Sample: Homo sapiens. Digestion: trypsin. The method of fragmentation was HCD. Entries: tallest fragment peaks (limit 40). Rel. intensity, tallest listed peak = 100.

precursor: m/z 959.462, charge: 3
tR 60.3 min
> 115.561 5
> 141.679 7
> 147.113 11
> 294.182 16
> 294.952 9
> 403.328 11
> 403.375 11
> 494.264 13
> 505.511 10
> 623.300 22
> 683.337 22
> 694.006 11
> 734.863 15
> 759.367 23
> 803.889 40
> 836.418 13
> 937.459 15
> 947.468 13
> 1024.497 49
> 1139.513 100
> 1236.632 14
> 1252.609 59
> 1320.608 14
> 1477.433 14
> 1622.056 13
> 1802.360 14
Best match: AFAEKN(deam)NLSFIETSALDSTNVEEAFK
Posterior probability: 0.50
Competing matches: AFAEKNN(deam)LSFIETSALDSTNVEEAFK 0.40
The peaks do not settle the modification site.
Protein match: Ras-related protein Rab-11B (RAB11B, Q15907); Protein positions: 141-166; Protein's organism: Homo sapiens; Measured neutral mass: 2875.364 Da
Peaks accounted for, taking the likeliest candidate: y10 (1139.513) | y11 (1252.609) | y9 (1024.497) | b15-H2O²⁺ (803.889) | b12²⁺ (683.337) | y5 (623.300) | y2 (294.182) | y8 (937.459) | b11 (1236.632) | y7 (836.418) | y4 (494.264) | y1 (147.113)